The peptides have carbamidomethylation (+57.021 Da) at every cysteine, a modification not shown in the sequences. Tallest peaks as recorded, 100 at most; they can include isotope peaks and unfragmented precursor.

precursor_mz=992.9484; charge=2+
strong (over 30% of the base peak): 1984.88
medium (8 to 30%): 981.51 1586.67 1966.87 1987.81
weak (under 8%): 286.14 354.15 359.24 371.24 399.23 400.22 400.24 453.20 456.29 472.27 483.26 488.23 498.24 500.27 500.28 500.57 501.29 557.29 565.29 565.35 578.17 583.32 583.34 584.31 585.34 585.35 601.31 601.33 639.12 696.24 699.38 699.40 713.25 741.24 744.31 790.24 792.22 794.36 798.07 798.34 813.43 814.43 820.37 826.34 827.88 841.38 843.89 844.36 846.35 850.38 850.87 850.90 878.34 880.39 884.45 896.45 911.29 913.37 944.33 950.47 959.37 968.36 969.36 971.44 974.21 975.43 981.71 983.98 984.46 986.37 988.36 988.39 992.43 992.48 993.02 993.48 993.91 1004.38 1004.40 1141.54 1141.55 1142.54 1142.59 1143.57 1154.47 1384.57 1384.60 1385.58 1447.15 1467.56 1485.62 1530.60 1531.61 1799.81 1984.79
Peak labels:
ion	m/z
y3 +IAR	359.24
y4 +P	456.29
y5 +E	585.34
y6 +N	699.38
y7 +N	813.43
y8 +A	884.45
y9 +P	981.51
y10 +C	1141.54
y11 +Y[+79.9663]	1384.57
y12 +T	1485.62
y13 +T	1586.67
y14(2+) +I	850.38
b3 +GEV	286.14
b4 +I	399.23
b5 +T	500.28
b6 +T	601.31
b7 +Y[+79.9663]	844.36
b8 +C	1004.38
y14-H2O(2+)	841.38
b6-H2O	583.32
b7-H2O	826.34
b8-H2O	986.37
b10-H2O	1154.47
precursor	1984.88
y7 isotope	814.43
y10 isotope	1142.54
y11 isotope	1385.58
Top hit: GEVITTY[+79.9663]CPANNEPIAR
Confidence: firm
Formula: C81H130N23O31PS
Monoisotopic mass: 1983.8761 Da
Intensity explained: 64%
Cleavages seen: 12 of 16
Protein: Alpha-aminoadipic semialdehyde dehydrogenase (ALDH7A1, P49419)
Organism: Homo sapiens
Precursor neutral mass: 1983.882 Da
Residues whose order the peaks leave open: G1-V3, I15-R17

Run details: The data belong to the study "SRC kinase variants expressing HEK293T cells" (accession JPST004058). Sample from Homo sapiens. Experimental condition: strain: HEK293T; material: cell lysate; extract: TiO2 phosphopeptide enrichment. The protease here was trypsin.